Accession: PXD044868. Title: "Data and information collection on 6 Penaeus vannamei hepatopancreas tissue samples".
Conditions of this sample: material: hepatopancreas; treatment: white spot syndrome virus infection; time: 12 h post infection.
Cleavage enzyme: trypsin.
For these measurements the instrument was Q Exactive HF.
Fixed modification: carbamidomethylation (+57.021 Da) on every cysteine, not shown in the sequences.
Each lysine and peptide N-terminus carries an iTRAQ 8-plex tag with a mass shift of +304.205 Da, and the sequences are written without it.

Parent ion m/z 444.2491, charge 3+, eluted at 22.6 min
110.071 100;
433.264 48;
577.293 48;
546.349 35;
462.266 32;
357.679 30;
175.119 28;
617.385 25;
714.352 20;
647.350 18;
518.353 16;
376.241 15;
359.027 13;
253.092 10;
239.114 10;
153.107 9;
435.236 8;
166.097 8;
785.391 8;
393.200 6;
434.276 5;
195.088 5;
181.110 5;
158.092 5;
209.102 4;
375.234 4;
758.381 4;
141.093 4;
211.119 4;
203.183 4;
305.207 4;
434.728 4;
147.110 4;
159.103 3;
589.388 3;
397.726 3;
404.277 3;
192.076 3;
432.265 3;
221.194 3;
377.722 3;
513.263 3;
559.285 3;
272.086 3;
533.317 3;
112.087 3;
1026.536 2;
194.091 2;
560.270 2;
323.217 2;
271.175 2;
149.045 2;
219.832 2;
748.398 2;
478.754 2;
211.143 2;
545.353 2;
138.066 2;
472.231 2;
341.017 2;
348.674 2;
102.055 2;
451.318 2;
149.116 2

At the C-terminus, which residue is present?
R (arginine).

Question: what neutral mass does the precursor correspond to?
1329.725 Da, where the mass equals 3 times (m/z − 1.00728).

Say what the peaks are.
175.119 (y1 +R), 375.234 (y3 +SI), 462.266 (y4 +S), 577.293 (y5 +D), 714.352 (y6 +H), 357.679 (y6++), 785.391 (y7 +A), 393.200 (y7++), 433.264 (b2 +AG), 546.349 (b3 +L), 617.385 (b4 +A), 377.722 (b5++ +H), 435.236 (b6++ +D), 478.754 (b7++ +S), 158.092 (y1-NH3), 271.175 (y2-NH3), 559.285 (y5-H2O), 560.270 (y5-NH3), 348.674 (y6-H2O++), 513.263 (b8-H2O++), 518.353 (a3), 181.110 (AH-CO internal), 209.102 (AH internal), 253.092 (HD internal), 110.071 (Imm-H), 112.087 (Imm-R-NH3)

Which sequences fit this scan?
AGLAHDSSIR 99%

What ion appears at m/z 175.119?
The ion at m/z 175.119 is y1, corresponding to the last residue (R), charge 1+.